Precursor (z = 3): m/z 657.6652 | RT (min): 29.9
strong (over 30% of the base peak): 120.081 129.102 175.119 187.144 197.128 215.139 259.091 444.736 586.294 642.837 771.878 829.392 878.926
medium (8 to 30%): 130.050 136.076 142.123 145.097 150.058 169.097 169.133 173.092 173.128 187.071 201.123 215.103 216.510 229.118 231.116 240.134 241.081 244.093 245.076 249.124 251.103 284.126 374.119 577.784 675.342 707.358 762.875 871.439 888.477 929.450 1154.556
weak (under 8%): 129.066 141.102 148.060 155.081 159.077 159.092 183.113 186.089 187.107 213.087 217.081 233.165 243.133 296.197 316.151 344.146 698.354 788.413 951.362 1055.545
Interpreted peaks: 175.119 (y1 +R), 675.342 (y7), 444.736 (y9^2 +GR), 586.294 (y12^2 +PAD), 642.837 (y13^2 +L), 707.358 (y14^2 +E), 771.878 (y15^2 +E), 829.392 (y16^2 +D), 878.926 (y17^2 +V), 929.450 (y18^2 +T), 215.139 (b2 +IT), 871.439 (y9-NH3), 1154.556 (y12-NH3), 577.784 (y12-NH3^2), 698.354 (y14-H2O^2), 762.875 (y15-H2O^2), 197.128 (b2-H2O), 296.197 (b3-H2O), 187.144 (a2), 141.102 (int. PA-CO), 159.077 (int. AD-CO), 169.097 (int. PA), 173.128 (int. TV-CO), 183.113 (int. TV-H2O), 187.071 (int. AD), 187.107 (int. VD-CO), 201.123 (int. TV), 215.103 (int. VD), 217.081 (int. DE-CO), 241.081 (int. EE-H2O), 243.133 (int. EL), 244.093 (int. ADG), 245.076 (int. DE), 259.091 (int. EE), 284.126 (int. PAD), 316.151 (int. TVD), 344.146 (int. VDE), 374.119 (int. DEE)
Plausible peptides:
1) ITVDEELPADGRGLGSGER - 0.99
Mods: none | Chemical formula: C81H135N25O32 | Monoisotopic mass: 1969.9705 Da | Error: +1.7 ppm | Cleavage: one end was not made by the enzyme

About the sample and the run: Experimental condition: organism: Alternaria alternata; material: resting conidia. Digestion of the proteins employed trypsin. Instrument = Q Exactive.